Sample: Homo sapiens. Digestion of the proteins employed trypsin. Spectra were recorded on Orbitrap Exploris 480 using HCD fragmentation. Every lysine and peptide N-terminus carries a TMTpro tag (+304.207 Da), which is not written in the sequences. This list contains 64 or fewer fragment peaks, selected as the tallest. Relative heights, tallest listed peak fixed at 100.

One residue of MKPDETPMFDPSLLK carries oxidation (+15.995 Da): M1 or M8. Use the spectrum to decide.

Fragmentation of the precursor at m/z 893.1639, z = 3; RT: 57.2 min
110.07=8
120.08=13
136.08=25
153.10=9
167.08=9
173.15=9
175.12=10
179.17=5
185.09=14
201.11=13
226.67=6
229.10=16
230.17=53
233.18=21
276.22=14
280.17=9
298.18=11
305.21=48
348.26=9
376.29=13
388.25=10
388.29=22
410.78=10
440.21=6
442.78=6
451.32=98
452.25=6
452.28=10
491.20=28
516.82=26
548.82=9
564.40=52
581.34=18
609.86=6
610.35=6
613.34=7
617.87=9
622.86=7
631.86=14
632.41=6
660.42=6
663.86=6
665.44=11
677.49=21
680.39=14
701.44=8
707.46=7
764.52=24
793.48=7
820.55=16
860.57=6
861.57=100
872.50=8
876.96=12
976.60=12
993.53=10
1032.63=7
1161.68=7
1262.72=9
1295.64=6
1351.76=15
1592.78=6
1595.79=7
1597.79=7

The position is M1, as in M(+15.99)KPDETPMFDPSLLK. The modification must be on M1, not on M8, to fit b_4^2 at 548.82, b_5^2 at 613.34 and y_9 at 1351.76.

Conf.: 0.99
Fragment assignments: 120.08: Imm-F; 280.17: internal-PSL-H2O; 298.18: internal-PSL; 305.21: whole tag; 442.78: b_2^2; 451.32: y_1; 452.25: b_1; 491.20: internal-PMFD; 548.82: b_4^2; 564.40: y_2; 613.34: b_5^2; 663.86: b_6^2; 677.49: y_3; 764.52: y_4; 820.55: b_2-CH4SO; 861.57: y_5; 976.60: y_6; 1032.63: b_4-CH4SO; 1161.68: b_5-CH4SO; 1262.72: b_6-CH4SO; 1351.76: y_9